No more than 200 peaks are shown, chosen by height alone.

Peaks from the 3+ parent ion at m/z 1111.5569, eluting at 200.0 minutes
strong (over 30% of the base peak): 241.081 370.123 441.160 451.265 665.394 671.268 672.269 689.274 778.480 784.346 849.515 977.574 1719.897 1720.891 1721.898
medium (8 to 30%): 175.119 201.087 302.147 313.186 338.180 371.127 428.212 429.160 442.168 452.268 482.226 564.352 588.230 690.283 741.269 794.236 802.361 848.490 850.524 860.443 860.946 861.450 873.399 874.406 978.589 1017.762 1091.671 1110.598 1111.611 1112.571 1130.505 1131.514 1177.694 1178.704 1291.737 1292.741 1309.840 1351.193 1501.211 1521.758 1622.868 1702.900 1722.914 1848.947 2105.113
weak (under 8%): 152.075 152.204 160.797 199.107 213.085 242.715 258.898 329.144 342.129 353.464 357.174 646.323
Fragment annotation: y1 (175.119), y2 (338.180), y3 (451.265), y4 (564.352), y5 (665.394), y6 (778.480), y7 (849.515), y8 (977.574), y10 (1177.694), y11 (1291.737), y15 (1719.897), y15 2+ (860.443), y16 (1848.947), b2 (241.081), b3 (370.123), b4 (441.160), b5 (588.230), b6 (689.274), b7 (802.361), b8 (873.399), b10 (1130.505), b6-H2O (671.268), b7-H2O (784.346), a2 (213.085), a3 (342.129), PT internal (199.107), EA internal (201.087), LAQ internal (313.186), AQE internal (329.144), QEV internal (357.174), AQEV internal (428.212), PTDD internal (429.160), b3 isotope (371.127), b4 isotope (442.168), y3 isotope (452.268), b6-H2O isotope (672.269), b6 isotope (690.283), y7 isotope (850.524), y15 2+ isotope (860.946), y15 2+ 2nd isotope (861.450), b8 isotope (874.406), b10 isotope (1131.514), y10 isotope (1178.704), y11 isotope (1292.741), y15 isotope (1720.891), y15 2nd isotope (1721.898), y15 3rd isotope (1722.914)
Best match: [Gln->pyro-Glu]-QEEAFTLAQEVAALEPTDDNSLQALTILYR
Conf.: secure, 99%
Next best: nothing close
Mods: cyclisation to pyroglutamate on the N-terminus
Molecular formula: C147H230N36O52
Precursor error: +0.9 ppm
Cleavages seen: 20 of 29
Source protein: N-alpha-acetyltransferase 25, NatB auxiliary subunit (NAA25, Q14CX7)
Taxon: Homo sapiens

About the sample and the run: The sample analysed here came from Homo sapiens. Sample conditions: strain: HEK-293; material: cells; method: Q Exactive shotgun LC-MS/MS. The digestion used trypsin. The experiment used HCD for fragmentation.